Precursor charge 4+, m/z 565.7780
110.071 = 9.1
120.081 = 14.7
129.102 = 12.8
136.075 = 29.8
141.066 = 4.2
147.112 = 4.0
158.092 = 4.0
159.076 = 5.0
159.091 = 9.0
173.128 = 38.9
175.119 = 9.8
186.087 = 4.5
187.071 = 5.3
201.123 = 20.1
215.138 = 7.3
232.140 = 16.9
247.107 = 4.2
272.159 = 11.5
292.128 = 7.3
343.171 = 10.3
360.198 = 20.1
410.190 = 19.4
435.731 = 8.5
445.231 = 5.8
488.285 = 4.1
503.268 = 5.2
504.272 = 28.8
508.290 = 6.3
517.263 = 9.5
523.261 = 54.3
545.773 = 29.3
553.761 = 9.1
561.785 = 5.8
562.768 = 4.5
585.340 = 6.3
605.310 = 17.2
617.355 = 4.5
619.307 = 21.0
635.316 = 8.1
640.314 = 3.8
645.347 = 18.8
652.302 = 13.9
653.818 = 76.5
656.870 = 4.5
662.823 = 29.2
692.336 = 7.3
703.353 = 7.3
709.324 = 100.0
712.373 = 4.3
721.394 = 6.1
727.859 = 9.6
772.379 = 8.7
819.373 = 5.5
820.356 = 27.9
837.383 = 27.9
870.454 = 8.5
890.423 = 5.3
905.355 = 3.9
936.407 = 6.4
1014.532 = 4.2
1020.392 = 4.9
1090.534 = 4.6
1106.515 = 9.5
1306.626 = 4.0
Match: TVAVHHPQYGFSVQGEYQGR - confident
Modifications: none
Molecular formula: C101H146N30O30
Calculated monoisotopic mass: 2259.0821 Da
Error: +0.3 ppm
Share of listed intensity explained: 76%
Bonds covered: 16 of 19
Protein's organism: Homo sapiens
Assigned peaks:
110.071 = 9.1 = imm. H
120.081 = 14.7 = imm. F
129.102 = 12.8 = ?
136.075 = 29.8 = imm. Y
141.066 = 4.2 = ?
147.112 = 4.0 = ?
158.092 = 4.0 = y1-NH3
159.076 = 5.0 = int(GE-CO)
159.091 = 9.0 = ?
173.128 = 38.9 = a2
175.119 = 9.8 = y1
186.087 = 4.5 = int(QG)
187.071 = 5.3 = int(GE)
201.123 = 20.1 = b2
215.138 = 7.3 = ?
232.140 = 16.9 = y2
247.107 = 4.2 = ?
272.159 = 11.5 = b3
292.128 = 7.3 = int(QY)
343.171 = 10.3 = y3-NH3
360.198 = 20.1 = y3
410.190 = 19.4 = y7-H2O^2
435.731 = 8.5 = b8^2
445.231 = 5.8 = int(AVHH)
488.285 = 4.1 = ?
503.268 = 5.2 = ?
504.272 = 28.8 = ?
508.290 = 6.3 = b5
517.263 = 9.5 = b9^2
523.261 = 54.3 = y4
545.773 = 29.3 = b10^2
553.761 = 9.1 = ?
561.785 = 5.8 = ?
562.768 = 4.5 = ?
585.340 = 6.3 = ?
605.310 = 17.2 = ?
617.355 = 4.5 = ?
619.307 = 21.0 = b11^2
635.316 = 8.1 = ?
640.314 = 3.8 = ?
645.347 = 18.8 = b6
652.302 = 13.9 = y5
653.818 = 76.5 = b12-H2O^2
656.870 = 4.5 = ?
662.823 = 29.2 = b12^2
692.336 = 7.3 = ?
703.353 = 7.3 = b13-H2O^2
709.324 = 100.0 = y6
712.373 = 4.3 = ?
721.394 = 6.1 = ?
727.859 = 9.6 = ?
772.379 = 8.7 = ?
819.373 = 5.5 = y7-H2O
820.356 = 27.9 = y7-NH3
837.383 = 27.9 = y7
870.454 = 8.5 = b8
890.423 = 5.3 = ?
905.355 = 3.9 = ?
936.407 = 6.4 = ?
1014.532 = 4.2 = ?
1020.392 = 4.9 = ?
1090.534 = 4.6 = b10
1106.515 = 9.5 = ?
1306.626 = 4.0 = b12-H2O

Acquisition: The sample was taken from Homo sapiens. Fragmentation = HCD.